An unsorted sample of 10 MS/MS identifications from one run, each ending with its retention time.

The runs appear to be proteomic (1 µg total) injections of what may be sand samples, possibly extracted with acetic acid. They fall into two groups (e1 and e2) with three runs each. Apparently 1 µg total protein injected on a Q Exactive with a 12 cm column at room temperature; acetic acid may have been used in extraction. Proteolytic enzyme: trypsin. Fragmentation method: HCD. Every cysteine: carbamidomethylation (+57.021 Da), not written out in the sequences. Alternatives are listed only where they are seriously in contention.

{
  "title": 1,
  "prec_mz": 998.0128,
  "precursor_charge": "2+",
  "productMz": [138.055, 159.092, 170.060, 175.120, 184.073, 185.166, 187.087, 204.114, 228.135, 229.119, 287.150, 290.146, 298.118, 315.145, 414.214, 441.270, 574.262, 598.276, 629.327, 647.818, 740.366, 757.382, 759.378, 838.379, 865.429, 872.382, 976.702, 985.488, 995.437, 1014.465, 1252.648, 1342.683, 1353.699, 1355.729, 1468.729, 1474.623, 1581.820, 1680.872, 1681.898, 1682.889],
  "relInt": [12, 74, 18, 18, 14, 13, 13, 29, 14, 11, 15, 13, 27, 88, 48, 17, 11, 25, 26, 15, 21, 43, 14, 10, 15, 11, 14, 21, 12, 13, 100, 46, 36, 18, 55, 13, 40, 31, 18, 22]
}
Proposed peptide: WQVIDTPGILDQPLEDR, 99%
Annotation: 175.12 is y1, 290.15 is y2, 629.33 is y5, 757.38 is y6, 985.49 is y8, 1252.65 is y11, 1353.70 is y12, 1468.73 is y13, 1581.82 is y14, 1680.87 is y15, 315.15 is b2, 414.21 is b3, 740.37 is y6-NH3, 298.12 is b2-NH3, 287.15 is a2, 228.14 is int. QV, 229.12 is int. ID, 159.09 is immonium W
tR = 67.8 min

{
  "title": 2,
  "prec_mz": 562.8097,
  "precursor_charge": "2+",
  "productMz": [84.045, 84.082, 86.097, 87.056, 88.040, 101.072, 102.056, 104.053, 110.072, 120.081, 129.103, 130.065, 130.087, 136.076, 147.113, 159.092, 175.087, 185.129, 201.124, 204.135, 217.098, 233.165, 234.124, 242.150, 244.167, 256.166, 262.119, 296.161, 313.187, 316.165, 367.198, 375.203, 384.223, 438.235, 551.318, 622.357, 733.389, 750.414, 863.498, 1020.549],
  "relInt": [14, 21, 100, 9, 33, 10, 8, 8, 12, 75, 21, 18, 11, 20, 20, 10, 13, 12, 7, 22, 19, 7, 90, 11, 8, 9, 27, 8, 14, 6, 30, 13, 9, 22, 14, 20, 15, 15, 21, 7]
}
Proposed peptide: NFLQALAYGK, 99%
Annotation: 147.11 is y1, 204.14 is y2, 367.20 is y3, 438.24 is y4, 551.32 is y5, 622.36 is y6, 750.41 is y7, 863.50 is y8, 262.12 is b2, 375.20 is b3, 129.10 is y1-H2O, 130.09 is y1-NH3, 733.39 is y7-NH3, 87.06 is a1, 234.12 is a2, 185.13 is int. AL, 242.15 is int. LQ, 256.17 is int. ALA, 313.19 is int. LQA, 384.22 is int. QALA, 84.05 is immonium Q-NH3, 84.08 is immonium K-NH3, 86.10 is immonium L/I, 101.07 is immonium Q, 120.08 is immonium F, 136.08 is immonium Y
tR = 57.7 min

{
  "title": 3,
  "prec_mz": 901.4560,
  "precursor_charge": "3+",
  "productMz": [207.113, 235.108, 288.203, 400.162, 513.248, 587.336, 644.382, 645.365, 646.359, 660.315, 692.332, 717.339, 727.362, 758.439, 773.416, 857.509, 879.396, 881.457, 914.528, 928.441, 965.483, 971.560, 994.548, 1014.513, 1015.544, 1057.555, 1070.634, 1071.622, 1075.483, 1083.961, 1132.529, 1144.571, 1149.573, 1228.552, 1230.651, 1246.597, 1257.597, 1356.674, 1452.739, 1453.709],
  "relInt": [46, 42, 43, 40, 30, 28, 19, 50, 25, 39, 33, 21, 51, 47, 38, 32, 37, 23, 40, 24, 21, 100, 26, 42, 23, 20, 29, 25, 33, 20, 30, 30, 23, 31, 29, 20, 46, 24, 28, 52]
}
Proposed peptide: FDHLFGPNFGPTAACVGGVIGQEAIK, 99%
Annotation: 645.37 is y6, 758.44 is y7, 857.51 is y8, 914.53 is y9, 971.56 is y10, 1070.63 is y11, 1230.65 is y12, 400.16 is b3, 513.25 is b4, 660.32 is b5, 717.34 is b6, 928.44 is b8, 1075.48 is b9, 1132.53 is b10, 692.33 is b13-H2O^2+, 235.11 is a2
tR = 68.3 min

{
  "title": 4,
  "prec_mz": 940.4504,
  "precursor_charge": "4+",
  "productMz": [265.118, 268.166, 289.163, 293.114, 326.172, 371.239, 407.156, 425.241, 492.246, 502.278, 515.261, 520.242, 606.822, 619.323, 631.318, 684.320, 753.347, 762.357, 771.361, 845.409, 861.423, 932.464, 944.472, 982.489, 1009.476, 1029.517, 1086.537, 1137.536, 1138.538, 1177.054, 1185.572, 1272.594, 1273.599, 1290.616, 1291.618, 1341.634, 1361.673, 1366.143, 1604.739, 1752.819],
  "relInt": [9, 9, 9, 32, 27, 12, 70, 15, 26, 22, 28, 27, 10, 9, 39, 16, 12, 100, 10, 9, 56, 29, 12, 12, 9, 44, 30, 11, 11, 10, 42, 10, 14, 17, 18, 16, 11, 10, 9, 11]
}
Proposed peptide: YENIPVEVSGDSVPAAIEHFNEAGFGPAVMENVNR, 99%
Annotation: 289.16 is y2, 502.28 is y4, 631.32 is y5, 762.36 is y6, 861.42 is y7, 932.46 is y8, 1029.52 is y9, 515.26 is y9^2+, 1086.54 is y10, 1290.62 is y12, 1361.67 is y13, 1604.74 is y15, 1009.48 is y18^2+, 1185.57 is y22^2+, 293.11 is b2, 407.16 is b3, 520.24 is b4, 845.41 is b7, 944.47 is b8, 1273.60 is y12-NH3, 1177.05 is y22-NH3^2+, 1272.59 is b12-H2O, 265.12 is a2, 492.25 is a4, 268.17 is int. VPA, 326.17 is int. PVE, 425.24 is int. PVEV, 619.32 is int. PAAIEH, 1291.62 is y12 M+1
tR = 77.7 min

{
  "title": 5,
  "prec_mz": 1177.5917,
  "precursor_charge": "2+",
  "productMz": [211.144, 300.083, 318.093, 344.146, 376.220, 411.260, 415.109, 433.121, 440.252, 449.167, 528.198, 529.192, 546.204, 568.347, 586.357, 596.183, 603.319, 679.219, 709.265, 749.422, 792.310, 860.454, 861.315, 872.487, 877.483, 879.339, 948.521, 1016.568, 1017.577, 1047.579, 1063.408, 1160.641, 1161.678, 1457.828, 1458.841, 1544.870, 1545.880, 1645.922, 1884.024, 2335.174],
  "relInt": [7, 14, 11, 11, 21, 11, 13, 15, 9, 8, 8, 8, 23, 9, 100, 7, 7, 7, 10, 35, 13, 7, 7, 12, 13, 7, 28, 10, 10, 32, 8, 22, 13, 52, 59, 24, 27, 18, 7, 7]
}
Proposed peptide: LDDSDYTSPSIIVAQYPLTQK, 99%
Annotation: 376.22 is y3, 586.36 is y5, 749.42 is y6, 877.48 is y7, 948.52 is y8, 1047.58 is y9, 1457.83 is y13, 1544.87 is y14, 1645.92 is y15, 344.15 is b3, 546.20 is b5, 709.27 is b6, 568.35 is y5-H2O, 860.45 is y7-NH3, 528.20 is b5-H2O, 792.31 is b7-H2O, 879.34 is b8-H2O, 1063.41 is b10-H2O, 211.14 is int. PL, 300.08 is int. DDS-H2O, 318.09 is int. DDS, 411.26 is int. PSII, 433.12 is int. DDSD, 440.25 is int. PLTQ, 1458.84 is y13 M+1, 1545.88 is y14 M+1
tR = 61.2 min

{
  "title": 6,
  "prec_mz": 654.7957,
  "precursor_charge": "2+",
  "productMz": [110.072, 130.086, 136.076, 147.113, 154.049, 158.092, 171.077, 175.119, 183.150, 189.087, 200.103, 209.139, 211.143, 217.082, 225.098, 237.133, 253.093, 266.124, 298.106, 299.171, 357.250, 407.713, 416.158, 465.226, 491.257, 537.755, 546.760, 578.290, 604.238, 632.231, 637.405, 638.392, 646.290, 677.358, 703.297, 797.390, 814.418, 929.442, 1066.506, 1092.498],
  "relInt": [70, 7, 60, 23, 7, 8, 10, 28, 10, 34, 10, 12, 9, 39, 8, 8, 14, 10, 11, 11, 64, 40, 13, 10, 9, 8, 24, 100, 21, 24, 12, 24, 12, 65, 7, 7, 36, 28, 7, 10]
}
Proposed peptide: SEYDHVSNTTR, 99%
Annotation: 175.12 is y1, 491.26 is y4, 578.29 is y5, 677.36 is y6, 814.42 is y7, 407.71 is y7^2+, 929.44 is y8, 465.23 is y8^2+, 546.76 is y9^2+, 217.08 is b2, 632.23 is b5, 158.09 is y1-NH3, 797.39 is y7-NH3, 537.76 is y9-H2O^2+, 189.09 is a2, 604.24 is a5, 209.14 is int. HV-CO, 225.10 is int. DH-CO, 237.13 is int. HV, 253.09 is int. DH, 416.16 is int. YDH, 110.07 is immonium H, 136.08 is immonium Y
tR = 11.2 min

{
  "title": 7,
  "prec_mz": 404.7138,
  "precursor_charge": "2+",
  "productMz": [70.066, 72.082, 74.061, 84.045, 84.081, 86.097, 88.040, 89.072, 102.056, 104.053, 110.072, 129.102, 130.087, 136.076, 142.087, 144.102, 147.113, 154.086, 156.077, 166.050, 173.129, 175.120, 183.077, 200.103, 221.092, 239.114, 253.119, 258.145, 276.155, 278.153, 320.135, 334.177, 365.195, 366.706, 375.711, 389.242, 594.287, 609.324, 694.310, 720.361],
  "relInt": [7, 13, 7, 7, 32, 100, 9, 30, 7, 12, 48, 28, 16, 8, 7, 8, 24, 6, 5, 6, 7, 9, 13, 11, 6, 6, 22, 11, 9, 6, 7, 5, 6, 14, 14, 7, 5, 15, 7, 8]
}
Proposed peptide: AQGYLEK, 98%
Annotation: 147.11 is y1, 276.16 is y2, 389.24 is y3, 609.32 is y5, 200.10 is b2, 129.10 is y1-H2O, 130.09 is y1-NH3, 258.15 is y2-H2O, 720.36 is y6-NH3, 183.08 is b2-NH3, 239.11 is b3-H2O, 221.09 is int. GY, 334.18 is int. GYL, 84.05 is immonium E-H2O, 84.08 is immonium K-NH3, 86.10 is immonium L/I, 102.06 is immonium E, 136.08 is immonium Y
tR = 12.0 min

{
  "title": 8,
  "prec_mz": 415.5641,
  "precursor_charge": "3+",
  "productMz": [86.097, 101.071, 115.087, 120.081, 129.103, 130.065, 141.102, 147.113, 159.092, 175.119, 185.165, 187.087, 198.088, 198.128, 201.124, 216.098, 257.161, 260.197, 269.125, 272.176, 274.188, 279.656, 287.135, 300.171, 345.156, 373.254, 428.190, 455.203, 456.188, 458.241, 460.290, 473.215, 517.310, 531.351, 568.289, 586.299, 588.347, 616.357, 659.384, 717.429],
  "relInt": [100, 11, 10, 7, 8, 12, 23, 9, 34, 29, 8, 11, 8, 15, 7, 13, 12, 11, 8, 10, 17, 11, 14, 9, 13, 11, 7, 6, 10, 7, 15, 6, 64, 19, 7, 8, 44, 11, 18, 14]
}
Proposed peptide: QSAWLAAGSVVR, 99%
Annotation: 175.12 is y1, 274.19 is y2, 373.25 is y3, 460.29 is y4, 517.31 is y5, 588.35 is y6, 659.38 is y7, 216.10 is b2, 287.14 is b3, 473.22 is b4, 586.30 is b5, 257.16 is y2-NH3, 198.09 is b2-H2O, 269.13 is b3-H2O, 455.20 is b4-H2O, 456.19 is b4-NH3, 568.29 is b5-H2O, 101.07 is a1, 272.18 is int. WL-CO, 300.17 is int. WL, 345.16 is int. SAW, 458.24 is int. SAWL, 86.10 is immonium L/I, 159.09 is immonium W
tR = 43.1 min

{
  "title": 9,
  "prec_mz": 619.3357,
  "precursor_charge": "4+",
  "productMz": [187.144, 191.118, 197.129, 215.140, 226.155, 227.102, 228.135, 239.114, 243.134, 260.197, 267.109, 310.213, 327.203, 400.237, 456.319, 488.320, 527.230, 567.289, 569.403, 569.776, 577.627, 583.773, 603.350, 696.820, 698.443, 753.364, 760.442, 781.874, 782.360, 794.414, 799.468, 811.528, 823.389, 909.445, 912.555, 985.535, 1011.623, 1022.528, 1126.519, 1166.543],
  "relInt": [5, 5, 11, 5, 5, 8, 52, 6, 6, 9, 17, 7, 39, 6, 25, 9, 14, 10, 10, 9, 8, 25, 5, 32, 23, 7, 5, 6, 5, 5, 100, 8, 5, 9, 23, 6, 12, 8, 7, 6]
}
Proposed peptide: HEANTSRPCIPELGTIELPVIK, 99%
Annotation: 260.20 is y2, 456.32 is y4, 569.40 is y5, 698.44 is y6, 811.53 is y7, 267.11 is b2, 527.23 is b9^2+, 1166.54 is b10, 583.77 is b10^2+, 696.82 is b12^2+, 753.36 is b13^2+, 781.87 is b14^2+, 823.39 is b15-H2O^2+, 239.11 is a2, 310.21 is int. LPV
tR = 60.2 min

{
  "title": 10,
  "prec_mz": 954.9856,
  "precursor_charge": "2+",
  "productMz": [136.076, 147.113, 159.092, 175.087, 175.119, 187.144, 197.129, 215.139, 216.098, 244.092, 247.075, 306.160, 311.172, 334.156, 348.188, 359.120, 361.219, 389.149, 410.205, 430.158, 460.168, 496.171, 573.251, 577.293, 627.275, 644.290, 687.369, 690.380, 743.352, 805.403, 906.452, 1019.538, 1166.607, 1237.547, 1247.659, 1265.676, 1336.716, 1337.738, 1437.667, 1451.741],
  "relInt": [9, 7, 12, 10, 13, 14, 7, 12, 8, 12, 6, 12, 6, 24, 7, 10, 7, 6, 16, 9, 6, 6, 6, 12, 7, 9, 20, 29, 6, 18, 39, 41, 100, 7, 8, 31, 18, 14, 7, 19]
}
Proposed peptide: LTNEDAVFLTDLSESVR, 99%
Annotation: 175.12 is y1, 361.22 is y3, 577.29 is y5, 690.38 is y6, 805.40 is y7, 906.45 is y8, 1019.54 is y9, 1166.61 is y10, 1265.68 is y11, 1336.72 is y12, 1451.74 is y13, 215.14 is b2, 573.25 is b5, 644.29 is b6, 743.35 is b7, 1247.66 is y11-H2O, 197.13 is b2-H2O, 311.17 is b3-H2O, 187.14 is a2, 216.10 is int. TN, 244.09 is int. NE, 359.12 is int. NED, 430.16 is int. NEDA, 460.17 is int. TNED
tR = 71.8 min